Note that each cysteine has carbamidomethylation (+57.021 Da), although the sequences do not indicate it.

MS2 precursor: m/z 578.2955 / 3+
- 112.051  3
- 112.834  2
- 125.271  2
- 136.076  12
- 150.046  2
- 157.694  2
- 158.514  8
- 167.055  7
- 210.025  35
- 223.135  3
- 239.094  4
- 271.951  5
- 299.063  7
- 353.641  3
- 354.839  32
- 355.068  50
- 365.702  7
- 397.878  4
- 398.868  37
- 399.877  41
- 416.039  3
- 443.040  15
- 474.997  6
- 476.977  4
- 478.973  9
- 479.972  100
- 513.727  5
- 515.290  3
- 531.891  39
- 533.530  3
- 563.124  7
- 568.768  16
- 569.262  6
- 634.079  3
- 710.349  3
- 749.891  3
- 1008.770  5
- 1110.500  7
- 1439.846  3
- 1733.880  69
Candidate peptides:
1) YAGEPTRVEIGDRNR [low, 60%]
2) none of these [low, 40%]
Annotated peaks:
- imm(Y), 136.076
- y6^2, 365.702
- y13^2, 749.891
- y3^2, 223.135

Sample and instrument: Taxon: Escherichia coli. Sample conditions: strain: chi1488 (minicell-producing); material: minicells (cell poles); extract: anti-GFP pull-down of MS2-GFP-bound RNA, on-bead tryptic digest. enzyme=trypsin. Acquisition was done on Q Exactive Plus. Charge deconvolution was applied to those fragments whose charge was readable.